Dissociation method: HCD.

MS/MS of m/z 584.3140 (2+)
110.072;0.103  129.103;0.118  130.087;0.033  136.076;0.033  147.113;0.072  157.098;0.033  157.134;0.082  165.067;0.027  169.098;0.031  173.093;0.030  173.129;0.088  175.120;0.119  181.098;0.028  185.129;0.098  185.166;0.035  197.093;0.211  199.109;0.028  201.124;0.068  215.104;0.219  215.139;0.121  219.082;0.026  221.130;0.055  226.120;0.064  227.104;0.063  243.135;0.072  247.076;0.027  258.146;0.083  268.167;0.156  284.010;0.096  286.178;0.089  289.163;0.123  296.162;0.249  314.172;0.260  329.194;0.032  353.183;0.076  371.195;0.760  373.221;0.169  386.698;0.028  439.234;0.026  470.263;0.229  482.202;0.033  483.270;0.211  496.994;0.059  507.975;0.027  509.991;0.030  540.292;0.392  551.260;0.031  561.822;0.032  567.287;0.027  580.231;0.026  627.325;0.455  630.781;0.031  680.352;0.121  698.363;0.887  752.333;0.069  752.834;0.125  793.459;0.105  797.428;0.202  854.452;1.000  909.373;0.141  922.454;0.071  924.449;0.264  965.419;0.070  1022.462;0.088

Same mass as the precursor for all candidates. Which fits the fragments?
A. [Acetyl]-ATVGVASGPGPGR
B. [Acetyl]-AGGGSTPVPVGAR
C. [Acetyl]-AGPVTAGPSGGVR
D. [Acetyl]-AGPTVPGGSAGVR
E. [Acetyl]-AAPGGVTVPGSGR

(A)

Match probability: 0.99
Annotated peaks:
854.452: y10
698.363: y8
371.195: b4
627.325: y7
540.292: y6
314.172: b3
296.162: b3-H2O
470.263: b5
215.104: b2
483.270: y5
197.093: b2-H2O
797.428: y9
680.352: y8-H2O
175.120: y1
129.103: internal VG-CO
286.178: a3
173.129: internal TV-CO
258.146: internal TVG
353.183: b4-H2O
201.124: internal TV
157.098: internal VG
329.194: y3